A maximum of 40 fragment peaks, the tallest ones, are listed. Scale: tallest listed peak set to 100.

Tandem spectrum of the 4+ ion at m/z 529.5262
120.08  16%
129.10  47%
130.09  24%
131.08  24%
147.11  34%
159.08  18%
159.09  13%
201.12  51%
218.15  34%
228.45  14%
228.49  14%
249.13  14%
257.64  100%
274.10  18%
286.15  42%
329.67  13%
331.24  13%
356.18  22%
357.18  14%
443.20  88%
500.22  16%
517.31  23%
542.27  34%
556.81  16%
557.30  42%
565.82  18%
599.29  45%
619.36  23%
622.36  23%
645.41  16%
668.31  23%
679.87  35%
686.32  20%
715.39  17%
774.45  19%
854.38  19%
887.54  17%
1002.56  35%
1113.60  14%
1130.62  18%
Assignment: GGRGDVGSADIQDLEKWLAK (99%)
Chemical formula: C91H147N27O31; Calculated mass: 2114.0756 Da; Precursor mass error: +0.0 ppm; Intensity explained: 75%; Backbone bonds with an ion: 15 of 19; Organism: Homo sapiens; Measured neutral mass: 2114.076 Da; Order taken from the database: G1-D5
Matched peaks:
120.08  16% <none>
129.10  47% <y1-H2O>
130.09  24% <y1-NH3>
131.08  24% <int(SA-CO)>
147.11  34% <y1>
159.08  18% <int(SA)>
159.09  13% <imm(W)>
201.12  51% <y2-NH3>
218.15  34% <y2>
228.45  14% <none>
228.49  14% <none>
249.13  14% <none>
257.64  100% <none>
274.10  18% <int(SAD)>
286.15  42% <none>
329.67  13% <none>
331.24  13% <y3>
356.18  22% <none>
357.18  14% <int(DIQ)>
443.20  88% <b5>
500.22  16% <none>
517.31  23% <y4>
542.27  34% <b6>
556.81  16% <y9-H2O 2+>
557.30  42% <y9-NH3 2+>
565.82  18% <y9 2+>
599.29  45% <b7>
619.36  23% <none>
622.36  23% <y10 2+>
645.41  16% <y5>
668.31  23% <b8-H2O>
679.87  35% <y11 2+>
686.32  20% <b8>
715.39  17% <y12 2+>
774.45  19% <y6>
854.38  19% <b10-H2O>
887.54  17% <y7>
1002.56  35% <y8>
1113.60  14% <y9-NH3>
1130.62  18% <y9>

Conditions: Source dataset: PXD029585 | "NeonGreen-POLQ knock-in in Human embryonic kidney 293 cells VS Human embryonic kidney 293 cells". The sample is from Homo sapiens. Digestion was done with trypsin. The instrument was Orbitrap Exploris 480, and the fragmentation method was HCD.